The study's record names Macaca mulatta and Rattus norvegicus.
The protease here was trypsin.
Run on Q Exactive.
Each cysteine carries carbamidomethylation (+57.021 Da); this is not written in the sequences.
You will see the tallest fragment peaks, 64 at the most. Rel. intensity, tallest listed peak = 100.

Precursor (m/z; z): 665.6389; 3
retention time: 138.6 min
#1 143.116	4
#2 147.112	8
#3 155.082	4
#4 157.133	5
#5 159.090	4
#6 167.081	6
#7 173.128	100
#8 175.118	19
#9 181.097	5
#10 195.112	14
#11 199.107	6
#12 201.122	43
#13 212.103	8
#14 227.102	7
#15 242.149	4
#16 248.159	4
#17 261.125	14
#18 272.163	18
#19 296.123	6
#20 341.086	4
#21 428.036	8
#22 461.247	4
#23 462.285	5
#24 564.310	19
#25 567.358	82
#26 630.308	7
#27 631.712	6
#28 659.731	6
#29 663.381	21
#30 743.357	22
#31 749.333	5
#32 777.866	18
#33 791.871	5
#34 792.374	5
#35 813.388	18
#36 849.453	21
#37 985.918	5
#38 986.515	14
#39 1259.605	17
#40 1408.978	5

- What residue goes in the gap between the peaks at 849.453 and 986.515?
  The residue matching the gap of 137.062 is histidine (H), residue mass 137.059.

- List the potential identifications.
    SLAAS[Phospho]PEGSEHWVFIER | high

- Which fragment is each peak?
  175.118 → y1
564.310 → y4
663.381 → y5
849.453 → y6
986.515 → y7
1259.605 → y10
630.308 → y10++
743.357 → y12++
201.122 → b2
777.866 → y13-H3PO4++
813.388 → y14-H3PO4++
173.128 → a2
199.107 → PE-CO internal
227.102 → PE internal
159.090 → imm W

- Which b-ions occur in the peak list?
  b2.

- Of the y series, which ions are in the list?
  y1, y4, y5, y6, y7, y10 and y12.

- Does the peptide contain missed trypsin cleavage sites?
  No site was missed.

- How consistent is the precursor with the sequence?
  The calculated m/z is 665.6384, so the error is +0.7 ppm.